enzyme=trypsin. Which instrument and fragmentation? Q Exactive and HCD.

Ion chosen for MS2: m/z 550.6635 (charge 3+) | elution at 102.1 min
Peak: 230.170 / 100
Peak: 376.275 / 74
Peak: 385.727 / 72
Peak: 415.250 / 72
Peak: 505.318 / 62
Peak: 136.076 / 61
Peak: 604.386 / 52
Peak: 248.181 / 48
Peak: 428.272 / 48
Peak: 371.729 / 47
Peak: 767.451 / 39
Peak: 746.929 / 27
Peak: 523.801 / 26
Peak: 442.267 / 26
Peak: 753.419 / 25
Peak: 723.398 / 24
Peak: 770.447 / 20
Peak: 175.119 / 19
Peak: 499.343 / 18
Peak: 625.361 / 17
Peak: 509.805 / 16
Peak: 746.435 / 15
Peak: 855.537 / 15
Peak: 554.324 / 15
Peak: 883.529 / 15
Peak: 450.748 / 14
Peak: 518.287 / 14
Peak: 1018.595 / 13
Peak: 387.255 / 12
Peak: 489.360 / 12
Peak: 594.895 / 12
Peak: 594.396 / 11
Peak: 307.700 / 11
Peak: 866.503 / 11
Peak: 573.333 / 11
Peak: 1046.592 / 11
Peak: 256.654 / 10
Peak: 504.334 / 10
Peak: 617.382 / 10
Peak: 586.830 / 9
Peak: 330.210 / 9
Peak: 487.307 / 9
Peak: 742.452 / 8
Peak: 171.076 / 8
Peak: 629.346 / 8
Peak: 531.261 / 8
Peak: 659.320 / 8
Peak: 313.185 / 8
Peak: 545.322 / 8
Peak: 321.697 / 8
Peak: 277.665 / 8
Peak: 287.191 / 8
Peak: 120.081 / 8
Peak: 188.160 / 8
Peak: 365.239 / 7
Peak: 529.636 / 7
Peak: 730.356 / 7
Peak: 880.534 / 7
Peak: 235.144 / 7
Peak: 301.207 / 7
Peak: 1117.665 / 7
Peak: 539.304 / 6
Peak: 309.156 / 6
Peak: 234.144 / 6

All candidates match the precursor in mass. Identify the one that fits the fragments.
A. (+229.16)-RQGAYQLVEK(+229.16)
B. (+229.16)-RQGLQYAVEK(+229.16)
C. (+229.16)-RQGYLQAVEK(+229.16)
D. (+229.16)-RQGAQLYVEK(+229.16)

D - (+229.16)-RQGAQLYVEK(+229.16). The b and y ions that match come to 7 for A, 6 for B, 6 for C and 13 for D.

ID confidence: very high, 99%
Identified fragments:
- y1, 376.275
- y2, 505.318
- y3, 604.386
- y4, 767.451
- y5, 880.534
- b4++, 321.697
- b5, 770.447
- b5++, 385.727
- b6, 883.529
- b6++, 442.267
- b7, 1046.592
- b7++, 523.801
- b8++, 573.333
- y2-H2O, 487.307
- b3-NH3, 554.324
- b3-NH3++, 277.665
- b4-NH3, 625.361
- b4-NH3++, 313.185
- b5-NH3, 753.419
- b6-NH3, 866.503
- b9-NH3++, 629.346
- a5, 742.452
- a6, 855.537
- a7, 1018.595
- imm(Y), 136.076
- whole tag, 230.170